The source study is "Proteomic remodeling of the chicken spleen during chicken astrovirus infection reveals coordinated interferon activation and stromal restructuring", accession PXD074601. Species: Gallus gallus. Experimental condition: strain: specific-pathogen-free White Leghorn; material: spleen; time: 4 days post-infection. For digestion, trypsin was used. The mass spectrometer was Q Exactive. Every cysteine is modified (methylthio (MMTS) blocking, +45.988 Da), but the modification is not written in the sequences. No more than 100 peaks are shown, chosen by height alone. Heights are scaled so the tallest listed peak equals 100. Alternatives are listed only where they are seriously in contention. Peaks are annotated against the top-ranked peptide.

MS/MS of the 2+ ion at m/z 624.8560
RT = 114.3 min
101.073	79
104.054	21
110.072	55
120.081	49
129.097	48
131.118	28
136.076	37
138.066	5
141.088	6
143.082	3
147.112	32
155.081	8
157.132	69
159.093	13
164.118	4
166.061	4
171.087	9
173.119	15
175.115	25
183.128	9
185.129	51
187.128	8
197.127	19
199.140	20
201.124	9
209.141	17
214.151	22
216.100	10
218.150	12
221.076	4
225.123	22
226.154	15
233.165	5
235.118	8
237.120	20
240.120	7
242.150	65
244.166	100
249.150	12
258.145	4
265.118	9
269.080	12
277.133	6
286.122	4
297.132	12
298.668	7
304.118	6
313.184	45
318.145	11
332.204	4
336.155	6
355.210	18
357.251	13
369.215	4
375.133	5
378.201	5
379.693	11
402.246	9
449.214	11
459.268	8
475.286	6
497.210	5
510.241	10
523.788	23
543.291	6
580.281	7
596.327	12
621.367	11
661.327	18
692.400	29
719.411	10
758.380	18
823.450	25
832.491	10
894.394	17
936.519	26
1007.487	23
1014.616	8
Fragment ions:
y2 244.166
imm. Q 101.073
a2 157.132
b2 185.129
b3 313.184
imm. Y 136.076
y1 147.112
y6 692.400
y8 936.519
y7 823.450
y9-H2O(2+) 523.788
imm. M 104.054
y2-H2O 226.154
y3 357.251
y5 621.367
int. ATY-H2O 318.145
int. ATY 336.155
int. TYL 378.201
Peptide: ALQLMATYLPK (very strong, 99%)
PTMs: none
Elemental formula: C58H97N13O15S
Monoisotopic mass: 1247.6948 Da
Error: +2.1 ppm
Bonds covered: 8 of 10
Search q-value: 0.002
Species: Gallus gallus
Order taken from the database: A1-L2, T7-Y8